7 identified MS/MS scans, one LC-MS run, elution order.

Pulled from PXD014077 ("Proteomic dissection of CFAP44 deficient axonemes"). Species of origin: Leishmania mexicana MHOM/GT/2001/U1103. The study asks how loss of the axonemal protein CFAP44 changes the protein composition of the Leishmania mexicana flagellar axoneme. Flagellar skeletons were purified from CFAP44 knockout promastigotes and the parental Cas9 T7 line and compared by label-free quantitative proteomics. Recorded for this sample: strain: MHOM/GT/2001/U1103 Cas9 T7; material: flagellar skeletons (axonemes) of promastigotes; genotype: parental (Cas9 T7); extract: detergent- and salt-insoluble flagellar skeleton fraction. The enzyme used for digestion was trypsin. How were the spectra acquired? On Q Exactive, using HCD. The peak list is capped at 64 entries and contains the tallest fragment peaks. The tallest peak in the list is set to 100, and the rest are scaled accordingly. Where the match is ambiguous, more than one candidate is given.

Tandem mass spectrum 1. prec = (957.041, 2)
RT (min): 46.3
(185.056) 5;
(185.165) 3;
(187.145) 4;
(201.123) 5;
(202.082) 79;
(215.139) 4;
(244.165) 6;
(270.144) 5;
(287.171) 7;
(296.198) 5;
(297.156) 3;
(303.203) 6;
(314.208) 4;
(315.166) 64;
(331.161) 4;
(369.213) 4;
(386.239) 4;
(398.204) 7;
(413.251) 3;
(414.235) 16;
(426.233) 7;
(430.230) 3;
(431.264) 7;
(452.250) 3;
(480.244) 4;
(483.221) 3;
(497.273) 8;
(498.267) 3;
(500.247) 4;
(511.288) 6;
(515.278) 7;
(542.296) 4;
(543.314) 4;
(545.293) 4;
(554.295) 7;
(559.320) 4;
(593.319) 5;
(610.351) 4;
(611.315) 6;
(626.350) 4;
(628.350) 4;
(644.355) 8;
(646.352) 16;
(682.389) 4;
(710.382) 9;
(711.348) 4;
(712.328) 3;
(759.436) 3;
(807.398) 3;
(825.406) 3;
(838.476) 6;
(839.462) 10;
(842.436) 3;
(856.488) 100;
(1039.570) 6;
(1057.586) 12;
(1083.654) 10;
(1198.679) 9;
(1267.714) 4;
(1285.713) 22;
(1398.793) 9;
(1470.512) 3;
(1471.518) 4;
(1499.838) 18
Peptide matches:
* SNLVTLSDKVPLSQQGVK	99%
Monoisotopic mass: 1912.0629 Da | Backbone bonds with an ion: 13 of 17
Fragment assignments:
(185.056) 5 <b2-NH3>;
(185.165) 3 <n/a>;
(187.145) 4 <int TL-CO>;
(201.123) 5 <int VT>;
(202.082) 79 <b2>;
(215.139) 4 <int TL>;
(244.165) 6 <n/a>;
(270.144) 5 <n/a>;
(287.171) 7 <a3>;
(296.198) 5 <int LVT-H2O>;
(297.156) 3 <b3-H2O>;
(303.203) 6 <y3>;
(314.208) 4 <int LVT>;
(315.166) 64 <b3>;
(331.161) 4 <int SDK>;
(369.213) 4 <n/a>;
(386.239) 4 <a4>;
(398.204) 7 <n/a>;
(413.251) 3 <y4-H2O>;
(414.235) 16 <b4>;
(426.233) 7 <int PLSQ>;
(430.230) 3 <int SDKV>;
(431.264) 7 <y4>;
(452.250) 3 <n/a>;
(480.244) 4 <n/a>;
(483.221) 3 <n/a>;
(497.273) 8 <b5-H2O>;
(498.267) 3 <n/a>;
(500.247) 4 <n/a>;
(511.288) 6 <n/a>;
(515.278) 7 <b5>;
(542.296) 4 <y5-NH3>;
(543.314) 4 <n/a>;
(545.293) 4 <n/a>;
(554.295) 7 <int PLSQQ>;
(559.320) 4 <y5>;
(593.319) 5 <n/a>;
(610.351) 4 <b6-H2O>;
(611.315) 6 <int PLSQQG>;
(626.350) 4 <n/a>;
(628.350) 4 <n/a>;
(644.355) 8 <n/a>;
(646.352) 16 <y6>;
(682.389) 4 <n/a>;
(710.382) 9 <n/a>;
(711.348) 4 <n/a>;
(712.328) 3 <n/a>;
(759.436) 3 <y7>;
(807.398) 3 <n/a>;
(825.406) 3 <n/a>;
(838.476) 6 <y8-H2O>;
(839.462) 10 <y8-NH3>;
(842.436) 3 <n/a>;
(856.488) 100 <y8>;
(1039.570) 6 <b10-H2O>;
(1057.586) 12 <b10>;
(1083.654) 10 <y10>;
(1198.679) 9 <y11>;
(1267.714) 4 <b12>;
(1285.713) 22 <y12>;
(1398.793) 9 <y13>;
(1470.512) 3 <n/a>;
(1471.518) 4 <n/a>;
(1499.838) 18 <y14>

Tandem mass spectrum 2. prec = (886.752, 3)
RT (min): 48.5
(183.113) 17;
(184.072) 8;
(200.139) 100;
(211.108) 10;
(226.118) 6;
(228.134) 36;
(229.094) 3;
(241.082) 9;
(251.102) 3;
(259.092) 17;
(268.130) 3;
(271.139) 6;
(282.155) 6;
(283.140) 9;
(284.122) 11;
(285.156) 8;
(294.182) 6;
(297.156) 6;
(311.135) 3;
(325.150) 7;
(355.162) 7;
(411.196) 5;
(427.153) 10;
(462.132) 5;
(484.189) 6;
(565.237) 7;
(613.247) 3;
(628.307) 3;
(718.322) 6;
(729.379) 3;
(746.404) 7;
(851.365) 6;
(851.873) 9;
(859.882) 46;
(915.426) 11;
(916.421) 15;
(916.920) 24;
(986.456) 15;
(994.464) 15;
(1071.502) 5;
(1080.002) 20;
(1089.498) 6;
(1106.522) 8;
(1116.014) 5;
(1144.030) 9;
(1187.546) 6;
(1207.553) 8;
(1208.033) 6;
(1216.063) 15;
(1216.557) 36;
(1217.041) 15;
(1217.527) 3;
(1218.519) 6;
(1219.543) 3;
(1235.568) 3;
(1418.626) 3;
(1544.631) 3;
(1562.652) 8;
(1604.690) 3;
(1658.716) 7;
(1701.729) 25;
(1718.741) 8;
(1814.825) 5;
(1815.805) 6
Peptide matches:
* NIGSGAGNGVLPGEAEEAC(cam)EWTQRR	90%
Monoisotopic mass: 2657.2252 Da | Backbone bonds with an ion: 11 of 24
Fragment assignments:
(183.113) 17 <n/a>;
(184.072) 8 <n/a>;
(200.139) 100 <a2>;
(211.108) 10 <b2-NH3>;
(226.118) 6 <n/a>;
(228.134) 36 <b2>;
(229.094) 3 <int GNG>;
(241.082) 9 <int EE-H2O>;
(251.102) 3 <n/a>;
(259.092) 17 <int EE>;
(268.130) 3 <b3-NH3>;
(271.139) 6 <int NGV>;
(282.155) 6 <n/a>;
(283.140) 9 <n/a>;
(284.122) 11 <int PGE>;
(285.156) 8 <b3>;
(294.182) 6 <n/a>;
(297.156) 6 <n/a>;
(311.135) 3 <n/a>;
(325.150) 7 <n/a>;
(355.162) 7 <b4-NH3>;
(411.196) 5 <b5-H2O>;
(427.153) 10 <n/a>;
(462.132) 5 <n/a>;
(484.189) 6 <n/a>;
(565.237) 7 <n/a>;
(613.247) 3 <int PGEAEE>;
(628.307) 3 <n/a>;
(718.322) 6 <y11^2+>;
(729.379) 3 <y5-NH3>;
(746.404) 7 <y5>;
(851.365) 6 <y14-NH3^2+>;
(851.873) 9 <y14-NH3^2+ isotope>;
(859.882) 46 <y14^2+>;
(915.426) 11 <n/a>;
(916.421) 15 <y15^2+>;
(916.920) 24 <y15^2+ isotope>;
(986.456) 15 <n/a>;
(994.464) 15 <y17^2+>;
(1071.502) 5 <n/a>;
(1080.002) 20 <y19^2+>;
(1089.498) 6 <y8-NH3>;
(1106.522) 8 <y8>;
(1116.014) 5 <n/a>;
(1144.030) 9 <y21^2+>;
(1187.546) 6 <y22^2+>;
(1207.553) 8 <y23-NH3^2+>;
(1208.033) 6 <n/a>;
(1216.063) 15 <y23^2+>;
(1216.557) 36 <y23^2+ isotope>;
(1217.041) 15 <n/a>;
(1217.527) 3 <n/a>;
(1218.519) 6 <y9-NH3>;
(1219.543) 3 <n/a>;
(1235.568) 3 <y9>;
(1418.626) 3 <y11-NH3>;
(1544.631) 3 <n/a>;
(1562.652) 8 <n/a>;
(1604.690) 3 <y13-NH3>;
(1658.716) 7 <n/a>;
(1701.729) 25 <y14-NH3>;
(1718.741) 8 <y14>;
(1814.825) 5 <y15-NH3>;
(1815.805) 6 <n/a>

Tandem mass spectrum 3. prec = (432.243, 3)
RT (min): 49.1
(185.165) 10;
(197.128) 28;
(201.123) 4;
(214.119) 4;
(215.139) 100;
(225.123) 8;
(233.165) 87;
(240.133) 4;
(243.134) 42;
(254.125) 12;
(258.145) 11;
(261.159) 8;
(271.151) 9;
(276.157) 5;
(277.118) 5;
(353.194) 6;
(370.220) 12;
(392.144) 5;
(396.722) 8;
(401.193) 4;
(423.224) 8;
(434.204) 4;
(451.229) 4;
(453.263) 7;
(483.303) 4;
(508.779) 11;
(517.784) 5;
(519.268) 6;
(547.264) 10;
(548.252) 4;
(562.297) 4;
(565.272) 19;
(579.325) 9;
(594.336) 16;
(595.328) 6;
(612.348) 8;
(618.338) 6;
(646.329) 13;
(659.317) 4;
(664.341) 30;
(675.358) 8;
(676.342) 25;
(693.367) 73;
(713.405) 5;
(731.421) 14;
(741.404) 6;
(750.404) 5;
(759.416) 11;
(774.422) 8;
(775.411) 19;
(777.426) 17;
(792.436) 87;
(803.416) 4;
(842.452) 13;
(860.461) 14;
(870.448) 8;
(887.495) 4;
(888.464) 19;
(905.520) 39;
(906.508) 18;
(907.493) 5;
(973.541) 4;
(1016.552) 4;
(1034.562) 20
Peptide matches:
* FIELVNRFEK	99%
Monoisotopic mass: 1293.7081 Da | Backbone bonds with an ion: 7 of 9
Fragment assignments:
(185.165) 10 <n/a>;
(197.128) 28 <n/a>;
(201.123) 4 <n/a>;
(214.119) 4 <int VN>;
(215.139) 100 <int IE-CO>;
(225.123) 8 <int IE-H2O>;
(233.165) 87 <a2>;
(240.133) 4 <n/a>;
(243.134) 42 <int IE>;
(254.125) 12 <n/a>;
(258.145) 11 <y2-H2O>;
(261.159) 8 <b2>;
(271.151) 9 <int NR>;
(276.157) 5 <y2>;
(277.118) 5 <int FE>;
(353.194) 6 <n/a>;
(370.220) 12 <int VNR>;
(392.144) 5 <n/a>;
(396.722) 8 <y6^2+>;
(401.193) 4 <n/a>;
(423.224) 8 <y3>;
(434.204) 4 <n/a>;
(451.229) 4 <n/a>;
(453.263) 7 <y7^2+>;
(483.303) 4 <int LVNR>;
(508.779) 11 <y8-H2O^2+>;
(517.784) 5 <y8^2+>;
(519.268) 6 <n/a>;
(547.264) 10 <int NRFE>;
(548.252) 4 <n/a>;
(562.297) 4 <y4-NH3>;
(565.272) 19 <n/a>;
(579.325) 9 <y4>;
(594.336) 16 <n/a>;
(595.328) 6 <n/a>;
(612.348) 8 <n/a>;
(618.338) 6 <n/a>;
(646.329) 13 <n/a>;
(659.317) 4 <n/a>;
(664.341) 30 <n/a>;
(675.358) 8 <y5-H2O>;
(676.342) 25 <y5-NH3>;
(693.367) 73 <y5>;
(713.405) 5 <n/a>;
(731.421) 14 <n/a>;
(741.404) 6 <n/a>;
(750.404) 5 <n/a>;
(759.416) 11 <n/a>;
(774.422) 8 <y6-H2O>;
(775.411) 19 <y6-NH3>;
(777.426) 17 <n/a>;
(792.436) 87 <y6>;
(803.416) 4 <n/a>;
(842.452) 13 <n/a>;
(860.461) 14 <n/a>;
(870.448) 8 <n/a>;
(887.495) 4 <n/a>;
(888.464) 19 <n/a>;
(905.520) 39 <y7>;
(906.508) 18 <n/a>;
(907.493) 5 <n/a>;
(973.541) 4 <n/a>;
(1016.552) 4 <y8-H2O>;
(1034.562) 20 <y8>

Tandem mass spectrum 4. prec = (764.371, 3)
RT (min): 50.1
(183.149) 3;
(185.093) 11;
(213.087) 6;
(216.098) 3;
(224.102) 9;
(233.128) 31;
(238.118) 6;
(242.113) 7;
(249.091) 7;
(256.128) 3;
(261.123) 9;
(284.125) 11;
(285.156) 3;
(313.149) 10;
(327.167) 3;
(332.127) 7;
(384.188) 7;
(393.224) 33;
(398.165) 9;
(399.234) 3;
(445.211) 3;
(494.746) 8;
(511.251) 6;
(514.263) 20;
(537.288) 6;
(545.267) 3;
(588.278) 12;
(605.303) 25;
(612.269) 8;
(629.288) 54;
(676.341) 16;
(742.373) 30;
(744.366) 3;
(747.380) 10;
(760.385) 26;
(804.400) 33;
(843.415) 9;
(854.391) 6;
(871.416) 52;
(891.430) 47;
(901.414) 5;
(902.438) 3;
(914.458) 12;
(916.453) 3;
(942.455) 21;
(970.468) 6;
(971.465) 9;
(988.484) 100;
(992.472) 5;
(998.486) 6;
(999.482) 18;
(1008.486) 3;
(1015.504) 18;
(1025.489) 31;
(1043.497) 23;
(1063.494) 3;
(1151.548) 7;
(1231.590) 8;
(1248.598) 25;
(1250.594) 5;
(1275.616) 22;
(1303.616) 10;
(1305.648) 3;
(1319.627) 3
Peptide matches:
* RELDDLEATPYPSGAAPDAFR	99%
Monoisotopic mass: 2290.0866 Da | Backbone bonds with an ion: 15 of 20
Fragment assignments:
(183.149) 3 <n/a>;
(185.093) 11 <int PS>;
(213.087) 6 <int PD>;
(216.098) 3 <int SGA>;
(224.102) 9 <int PSG-H2O>;
(233.128) 31 <int PY-CO>;
(238.118) 6 <n/a>;
(242.113) 7 <int PSG>;
(249.091) 7 <n/a>;
(256.128) 3 <n/a>;
(261.123) 9 <int PY>;
(284.125) 11 <int APD>;
(285.156) 3 <n/a>;
(313.149) 10 <int PSGA>;
(327.167) 3 <n/a>;
(332.127) 7 <n/a>;
(384.188) 7 <int PSGAA>;
(393.224) 33 <y3>;
(398.165) 9 <n/a>;
(399.234) 3 <b3>;
(445.211) 3 <int PYPS>;
(494.746) 8 <y10^2+>;
(511.251) 6 <n/a>;
(514.263) 20 <b4>;
(537.288) 6 <n/a>;
(545.267) 3 <n/a>;
(588.278) 12 <y5-NH3>;
(605.303) 25 <y5>;
(612.269) 8 <n/a>;
(629.288) 54 <b5>;
(676.341) 16 <y6>;
(742.373) 30 <b6>;
(744.366) 3 <n/a>;
(747.380) 10 <y7>;
(760.385) 26 <n/a>;
(804.400) 33 <y8>;
(843.415) 9 <a7>;
(854.391) 6 <b7-NH3>;
(871.416) 52 <b7>;
(891.430) 47 <y9>;
(901.414) 5 <n/a>;
(902.438) 3 <n/a>;
(914.458) 12 <a8>;
(916.453) 3 <n/a>;
(942.455) 21 <b8>;
(970.468) 6 <y10-H2O>;
(971.465) 9 <y10-NH3>;
(988.484) 100 <y10>;
(992.472) 5 <n/a>;
(998.486) 6 <n/a>;
(999.482) 18 <n/a>;
(1008.486) 3 <n/a>;
(1015.504) 18 <a9>;
(1025.489) 31 <b9-H2O>;
(1043.497) 23 <b9>;
(1063.494) 3 <n/a>;
(1151.548) 7 <y11>;
(1231.590) 8 <n/a>;
(1248.598) 25 <y12>;
(1250.594) 5 <n/a>;
(1275.616) 22 <a11>;
(1303.616) 10 <b11>;
(1305.648) 3 <n/a>;
(1319.627) 3 <n/a>

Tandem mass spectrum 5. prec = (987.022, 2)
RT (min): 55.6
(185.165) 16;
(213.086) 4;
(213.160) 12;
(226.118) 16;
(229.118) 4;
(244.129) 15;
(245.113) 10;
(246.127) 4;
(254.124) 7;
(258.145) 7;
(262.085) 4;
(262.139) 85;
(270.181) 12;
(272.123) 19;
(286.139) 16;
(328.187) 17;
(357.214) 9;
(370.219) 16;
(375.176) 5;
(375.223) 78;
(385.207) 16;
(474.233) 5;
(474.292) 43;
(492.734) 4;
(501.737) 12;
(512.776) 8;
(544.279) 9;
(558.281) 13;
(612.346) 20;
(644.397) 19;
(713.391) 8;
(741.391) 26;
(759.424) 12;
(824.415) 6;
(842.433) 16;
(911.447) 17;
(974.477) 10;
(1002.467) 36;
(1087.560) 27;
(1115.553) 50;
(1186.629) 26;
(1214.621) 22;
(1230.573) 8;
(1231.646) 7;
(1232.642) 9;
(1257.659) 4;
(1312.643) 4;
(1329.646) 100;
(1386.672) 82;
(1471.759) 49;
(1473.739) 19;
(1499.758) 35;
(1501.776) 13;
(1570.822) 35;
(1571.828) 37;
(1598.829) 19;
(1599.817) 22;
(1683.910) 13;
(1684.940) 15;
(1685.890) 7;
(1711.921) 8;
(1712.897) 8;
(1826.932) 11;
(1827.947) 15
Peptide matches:
* VGGRLEETC(cam)LVDGIVLDK	99%
Monoisotopic mass: 1972.0299 Da | Backbone bonds with an ion: 13 of 17
Fragment assignments:
(185.165) 16 <int LV-CO>;
(213.086) 4 <n/a>;
(213.160) 12 <int LV>;
(226.118) 16 <n/a>;
(229.118) 4 <int LD>;
(244.129) 15 <y2-H2O>;
(245.113) 10 <y2-NH3>;
(246.127) 4 <n/a>;
(254.124) 7 <n/a>;
(258.145) 7 <n/a>;
(262.085) 4 <int TC(cam)>;
(262.139) 85 <y2>;
(270.181) 12 <int GIV>;
(272.123) 19 <int VDG>;
(286.139) 16 <int DGI>;
(328.187) 17 <int LVD>;
(357.214) 9 <y3-H2O>;
(370.219) 16 <b4>;
(375.176) 5 <n/a>;
(375.223) 78 <y3>;
(385.207) 16 <int LVDG>;
(474.233) 5 <n/a>;
(474.292) 43 <y4>;
(492.734) 4 <b9-H2O^2+>;
(501.737) 12 <b9^2+>;
(512.776) 8 <n/a>;
(544.279) 9 <n/a>;
(558.281) 13 <b10^2+>;
(612.346) 20 <b6>;
(644.397) 19 <y6>;
(713.391) 8 <a7>;
(741.391) 26 <b7>;
(759.424) 12 <y7>;
(824.415) 6 <n/a>;
(842.433) 16 <b8>;
(911.447) 17 <n/a>;
(974.477) 10 <a9>;
(1002.467) 36 <b9>;
(1087.560) 27 <a10>;
(1115.553) 50 <b10>;
(1186.629) 26 <a11>;
(1214.621) 22 <b11>;
(1230.573) 8 <n/a>;
(1231.646) 7 <n/a>;
(1232.642) 9 <n/a>;
(1257.659) 4 <n/a>;
(1312.643) 4 <n/a>;
(1329.646) 100 <b12>;
(1386.672) 82 <b13>;
(1471.759) 49 <a14>;
(1473.739) 19 <n/a>;
(1499.758) 35 <b14>;
(1501.776) 13 <n/a>;
(1570.822) 35 <a15>;
(1571.828) 37 <a15 isotope>;
(1598.829) 19 <b15>;
(1599.817) 22 <n/a>;
(1683.910) 13 <n/a>;
(1684.940) 15 <n/a>;
(1685.890) 7 <n/a>;
(1711.921) 8 <n/a>;
(1712.897) 8 <n/a>;
(1826.932) 11 <b17>;
(1827.947) 15 <b17 isotope>

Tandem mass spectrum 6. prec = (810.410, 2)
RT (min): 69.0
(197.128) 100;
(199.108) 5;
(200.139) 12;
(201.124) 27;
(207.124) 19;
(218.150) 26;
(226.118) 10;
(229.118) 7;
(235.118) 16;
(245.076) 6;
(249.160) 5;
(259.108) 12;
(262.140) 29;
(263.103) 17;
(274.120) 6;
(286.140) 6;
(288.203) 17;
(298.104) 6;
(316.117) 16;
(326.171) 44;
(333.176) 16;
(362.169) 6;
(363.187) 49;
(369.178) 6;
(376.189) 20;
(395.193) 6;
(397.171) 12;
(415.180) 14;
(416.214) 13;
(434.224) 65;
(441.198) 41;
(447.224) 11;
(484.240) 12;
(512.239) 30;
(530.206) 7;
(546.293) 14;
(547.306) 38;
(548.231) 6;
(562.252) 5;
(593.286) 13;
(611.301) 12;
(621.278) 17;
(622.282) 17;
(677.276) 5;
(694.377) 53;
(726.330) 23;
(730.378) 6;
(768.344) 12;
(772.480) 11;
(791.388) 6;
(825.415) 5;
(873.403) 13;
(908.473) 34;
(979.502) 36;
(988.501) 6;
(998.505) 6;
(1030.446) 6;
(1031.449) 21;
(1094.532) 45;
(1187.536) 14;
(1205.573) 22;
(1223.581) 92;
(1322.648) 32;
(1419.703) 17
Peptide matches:
* SIPVEDAVDFLATDK	99%
Monoisotopic mass: 1618.8090 Da | Backbone bonds with an ion: 11 of 14
Fragment assignments:
(197.128) 100 <int PV>;
(199.108) 5 <n/a>;
(200.139) 12 <n/a>;
(201.124) 27 <b2>;
(207.124) 19 <n/a>;
(218.150) 26 <n/a>;
(226.118) 10 <n/a>;
(229.118) 7 <int VE>;
(235.118) 16 <n/a>;
(245.076) 6 <int ED>;
(249.160) 5 <n/a>;
(259.108) 12 <n/a>;
(262.140) 29 <y2>;
(263.103) 17 <int DF>;
(274.120) 6 <n/a>;
(286.140) 6 <int DAV>;
(288.203) 17 <n/a>;
(298.104) 6 <int EDA-H2O>;
(316.117) 16 <int EDA>;
(326.171) 44 <int PVE>;
(333.176) 16 <n/a>;
(362.169) 6 <int VDF>;
(363.187) 49 <y3>;
(369.178) 6 <n/a>;
(376.189) 20 <int DFL>;
(395.193) 6 <n/a>;
(397.171) 12 <n/a>;
(415.180) 14 <int VEDA>;
(416.214) 13 <y4-H2O>;
(434.224) 65 <y4>;
(441.198) 41 <int PVED>;
(447.224) 11 <int DFLA>;
(484.240) 12 <n/a>;
(512.239) 30 <n/a>;
(530.206) 7 <n/a>;
(546.293) 14 <n/a>;
(547.306) 38 <y5>;
(548.231) 6 <n/a>;
(562.252) 5 <n/a>;
(593.286) 13 <n/a>;
(611.301) 12 <int PVEDAV>;
(621.278) 17 <n/a>;
(622.282) 17 <n/a>;
(677.276) 5 <n/a>;
(694.377) 53 <y6>;
(726.330) 23 <n/a>;
(730.378) 6 <n/a>;
(768.344) 12 <n/a>;
(772.480) 11 <n/a>;
(791.388) 6 <y7-H2O>;
(825.415) 5 <n/a>;
(873.403) 13 <n/a>;
(908.473) 34 <y8>;
(979.502) 36 <y9>;
(988.501) 6 <n/a>;
(998.505) 6 <n/a>;
(1030.446) 6 <n/a>;
(1031.449) 21 <n/a>;
(1094.532) 45 <y10>;
(1187.536) 14 <n/a>;
(1205.573) 22 <y11-H2O>;
(1223.581) 92 <y11>;
(1322.648) 32 <y12>;
(1419.703) 17 <y13>

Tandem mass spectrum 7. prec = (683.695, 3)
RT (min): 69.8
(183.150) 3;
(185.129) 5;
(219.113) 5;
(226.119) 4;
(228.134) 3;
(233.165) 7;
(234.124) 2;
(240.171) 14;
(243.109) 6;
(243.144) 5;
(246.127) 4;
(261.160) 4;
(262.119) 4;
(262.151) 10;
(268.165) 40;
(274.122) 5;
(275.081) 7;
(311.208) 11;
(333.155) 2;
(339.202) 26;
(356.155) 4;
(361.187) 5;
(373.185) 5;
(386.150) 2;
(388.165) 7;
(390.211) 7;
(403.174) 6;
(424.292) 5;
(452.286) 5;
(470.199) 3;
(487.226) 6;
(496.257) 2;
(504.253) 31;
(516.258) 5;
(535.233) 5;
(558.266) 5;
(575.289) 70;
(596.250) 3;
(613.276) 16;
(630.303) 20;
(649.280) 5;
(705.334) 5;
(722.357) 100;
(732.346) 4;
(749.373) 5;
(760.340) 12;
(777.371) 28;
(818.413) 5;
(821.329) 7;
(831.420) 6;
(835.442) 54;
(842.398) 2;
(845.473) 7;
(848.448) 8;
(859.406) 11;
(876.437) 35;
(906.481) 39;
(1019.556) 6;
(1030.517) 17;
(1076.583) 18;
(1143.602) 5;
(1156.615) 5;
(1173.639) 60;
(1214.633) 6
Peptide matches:
* KNC(cam)LNFVPGLALFANQSR	99%
Monoisotopic mass: 2048.0626 Da | Backbone bonds with an ion: 15 of 17
Fragment assignments:
(183.150) 3 <n/a>;
(185.129) 5 <int LA>;
(219.113) 5 <int FA>;
(226.119) 4 <b2-NH3>;
(228.134) 3 <int LN>;
(233.165) 7 <int LF-CO>;
(234.124) 2 <int NF-CO>;
(240.171) 14 <n/a>;
(243.109) 6 <int NQ>;
(243.144) 5 <b2>;
(246.127) 4 <int C(cam)L-CO>;
(261.160) 4 <int LF>;
(262.119) 4 <int NF>;
(262.151) 10 <y2>;
(268.165) 40 <int PGL>;
(274.122) 5 <int C(cam)L>;
(275.081) 7 <int NC(cam)>;
(311.208) 11 <n/a>;
(333.155) 2 <int FAN>;
(339.202) 26 <int PGLA>;
(356.155) 4 <n/a>;
(361.187) 5 <int NFV>;
(373.185) 5 <y3-NH3>;
(386.150) 2 <b3-NH3>;
(388.165) 7 <int NC(cam)L>;
(390.211) 7 <y3>;
(403.174) 6 <b3>;
(424.292) 5 <n/a>;
(452.286) 5 <int PGLAL>;
(470.199) 3 <n/a>;
(487.226) 6 <y4-NH3>;
(496.257) 2 <n/a>;
(504.253) 31 <y4>;
(516.258) 5 <b4>;
(535.233) 5 <int C(cam)LNF>;
(558.266) 5 <y5-NH3>;
(575.289) 70 <y5>;
(596.250) 3 <n/a>;
(613.276) 16 <b5-NH3>;
(630.303) 20 <b5>;
(649.280) 5 <n/a>;
(705.334) 5 <y6-NH3>;
(722.357) 100 <y6>;
(732.346) 4 <n/a>;
(749.373) 5 <a6>;
(760.340) 12 <b6-NH3>;
(777.371) 28 <b6>;
(818.413) 5 <y7-NH3>;
(821.329) 7 <n/a>;
(831.420) 6 <n/a>;
(835.442) 54 <y7>;
(842.398) 2 <n/a>;
(845.473) 7 <n/a>;
(848.448) 8 <a7>;
(859.406) 11 <b7-NH3>;
(876.437) 35 <b7>;
(906.481) 39 <y8>;
(1019.556) 6 <y9>;
(1030.517) 17 <b9>;
(1076.583) 18 <y10>;
(1143.602) 5 <b10>;
(1156.615) 5 <y11-NH3>;
(1173.639) 60 <y11>;
(1214.633) 6 <b11>